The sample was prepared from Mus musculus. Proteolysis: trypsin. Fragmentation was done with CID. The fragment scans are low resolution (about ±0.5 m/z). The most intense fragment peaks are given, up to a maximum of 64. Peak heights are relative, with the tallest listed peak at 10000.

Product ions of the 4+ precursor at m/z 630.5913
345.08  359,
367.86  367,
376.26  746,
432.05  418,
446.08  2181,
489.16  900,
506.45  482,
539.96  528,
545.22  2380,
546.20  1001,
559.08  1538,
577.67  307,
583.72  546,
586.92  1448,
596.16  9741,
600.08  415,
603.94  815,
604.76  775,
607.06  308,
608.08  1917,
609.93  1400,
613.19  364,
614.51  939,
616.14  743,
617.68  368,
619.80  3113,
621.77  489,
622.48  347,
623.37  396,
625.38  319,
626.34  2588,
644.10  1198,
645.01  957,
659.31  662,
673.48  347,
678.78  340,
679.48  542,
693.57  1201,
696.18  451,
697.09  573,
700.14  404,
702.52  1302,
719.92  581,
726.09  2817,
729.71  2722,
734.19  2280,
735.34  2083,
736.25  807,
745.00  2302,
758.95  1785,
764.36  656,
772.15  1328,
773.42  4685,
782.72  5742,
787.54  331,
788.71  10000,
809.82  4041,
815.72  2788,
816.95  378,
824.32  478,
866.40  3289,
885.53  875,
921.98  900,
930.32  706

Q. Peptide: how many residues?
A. 19 residues long.

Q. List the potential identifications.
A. [TMT6plex]-DSIVQLC[Carbamidomethyl]TTRPERPMAFLR
Chance of being right: 0.99

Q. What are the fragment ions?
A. {"734.19": "y6", "559.08": "y9^2", "345.08": "b1", "432.05": "b2", "545.22": "b3", "644.10": "b4", "772.15": "b5", "702.52": "b10^2", "815.72": "b12^2", "596.16": "b13^3", "489.16": "y4-NH3", "546.20": "b3+i"}